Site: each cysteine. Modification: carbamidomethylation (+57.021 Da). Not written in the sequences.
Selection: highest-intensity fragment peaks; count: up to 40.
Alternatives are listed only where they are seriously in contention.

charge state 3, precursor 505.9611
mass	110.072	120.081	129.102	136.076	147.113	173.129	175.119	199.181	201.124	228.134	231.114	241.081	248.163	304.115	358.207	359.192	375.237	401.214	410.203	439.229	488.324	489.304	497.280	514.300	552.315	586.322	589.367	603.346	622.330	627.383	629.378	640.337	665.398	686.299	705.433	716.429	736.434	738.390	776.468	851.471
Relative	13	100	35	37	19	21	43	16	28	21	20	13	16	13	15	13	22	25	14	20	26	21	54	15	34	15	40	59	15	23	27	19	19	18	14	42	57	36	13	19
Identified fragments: y1 (175.119), y3 (401.214), y4 (514.300), y5 (627.383), b5 (629.378), imm(Y) (136.076)
Interpretation: LRVPYPYLLPER
Reliability: good
Modified residues: none
Elemental formula: C73H114N18O17
Theoretical neutral mass: 1514.8609 Da
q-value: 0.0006
Measured neutral mass: 1514.861 Da
Order not shown by the fragments: L1-Y5, P6-Y7, P10-E11

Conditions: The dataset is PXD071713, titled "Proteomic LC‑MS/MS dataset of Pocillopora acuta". The sample was obtained from Pocillopora acuta. Conditions of this sample: material: whole larvae (pool of 10); time: planula larva. The sample was digested using trypsin. Acquisition details: instrument Q Exactive HF, fragmentation HCD.